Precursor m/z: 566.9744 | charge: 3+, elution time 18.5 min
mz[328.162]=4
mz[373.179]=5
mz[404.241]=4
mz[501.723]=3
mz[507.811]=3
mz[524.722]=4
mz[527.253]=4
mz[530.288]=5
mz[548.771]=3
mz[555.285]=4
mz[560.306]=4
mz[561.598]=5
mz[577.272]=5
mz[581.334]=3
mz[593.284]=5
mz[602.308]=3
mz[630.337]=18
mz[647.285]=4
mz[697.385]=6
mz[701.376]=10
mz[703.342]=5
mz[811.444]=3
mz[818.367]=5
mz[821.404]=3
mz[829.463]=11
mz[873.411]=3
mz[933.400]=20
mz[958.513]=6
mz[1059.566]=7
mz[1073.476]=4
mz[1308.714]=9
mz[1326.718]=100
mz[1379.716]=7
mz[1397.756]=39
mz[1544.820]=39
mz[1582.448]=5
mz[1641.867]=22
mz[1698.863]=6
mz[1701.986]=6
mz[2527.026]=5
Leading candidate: GPFAPGITEKAPEEKK
Assignment confidence: 99%
Modifications: none
Error: +1.5 ppm
Explained intensity: 71%
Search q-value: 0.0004
Source protein: Perilipin-3 (PLIN3, O60664)
Measured neutral mass: 1697.901 Da
Peak assignments:
mz,ion
373.18,b(4)
404.24,y(3)
527.25,b(6)
530.29,y(9)++
630.34,y(5)
701.38,y(6)
811.44,y(7)-H2O
829.46,y(7)
958.51,y(8)
1059.57,y(9)
1308.71,y(12)-H2O
1326.72,y(12)
1379.72,y(13)-H2O
1397.76,y(13)
1544.82,y(14)
1641.87,y(15)

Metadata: The sample material stems from Homo sapiens. The peptides went into the measurement without being digested by a protease. Spectra from Bruker Daltonics timsTOF series.